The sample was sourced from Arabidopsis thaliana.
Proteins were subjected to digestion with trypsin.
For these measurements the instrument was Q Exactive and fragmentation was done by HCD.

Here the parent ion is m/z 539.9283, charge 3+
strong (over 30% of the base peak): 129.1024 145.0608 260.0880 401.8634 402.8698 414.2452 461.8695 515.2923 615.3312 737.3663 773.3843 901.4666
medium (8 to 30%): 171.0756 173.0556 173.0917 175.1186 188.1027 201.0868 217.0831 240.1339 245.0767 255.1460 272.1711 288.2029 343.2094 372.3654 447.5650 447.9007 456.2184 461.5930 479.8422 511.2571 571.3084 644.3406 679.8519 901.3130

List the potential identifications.
SGDEAEKKEETAAPR (99%)

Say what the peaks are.
145.0608 (b2) | 173.0556 (internal-GD) | 173.0917 (internal-TA) | 175.1186 (y1) | 201.0868 (internal-EA) | 217.0831 (internal-DE-CO) | 240.1339 (internal-AAP) | 245.0767 (internal-DE) | 255.1460 (y2-NH3) | 260.0880 (b3) | 272.1711 (y2) | 343.2094 (y3) | 414.2452 (y4) | 515.2923 (y5) | 615.3312 (y11++) | 644.3406 (y6) | 679.8519 (y12++) | 737.3663 (y13++) | 773.3843 (y7) | 901.4666 (y8)